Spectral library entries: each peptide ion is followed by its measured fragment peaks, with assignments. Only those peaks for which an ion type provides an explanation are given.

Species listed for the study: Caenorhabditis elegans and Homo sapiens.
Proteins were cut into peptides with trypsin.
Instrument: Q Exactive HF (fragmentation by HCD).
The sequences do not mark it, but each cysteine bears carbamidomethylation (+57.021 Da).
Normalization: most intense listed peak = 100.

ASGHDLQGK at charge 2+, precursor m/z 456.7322
84.044 (13%) [immonium Q-NH3],
84.081 (57%) [immonium K-NH3],
86.096 (31%) [immonium L/I],
101.071 (5%) [immonium Q],
101.107 (6%) [immonium K],
110.071 (100%) [immonium H],
129.102 (58%) [y1-H2O],
130.086 (27%) [y1-NH3],
131.081 (9%) [a2],
141.066 (4%) [b2-H2O],
147.113 (36%) [y1],
159.076 (7%) [b2],
186.123 (14%) [y2-H2O],
204.134 (21%) [y2],
310.114 (4%) [internal GHD],
315.167 (4%) [y3-NH3],
445.279 (4%) [y4],
560.303 (12%) [y5],
581.268 (4%) [b6]
Match confidence: fairly high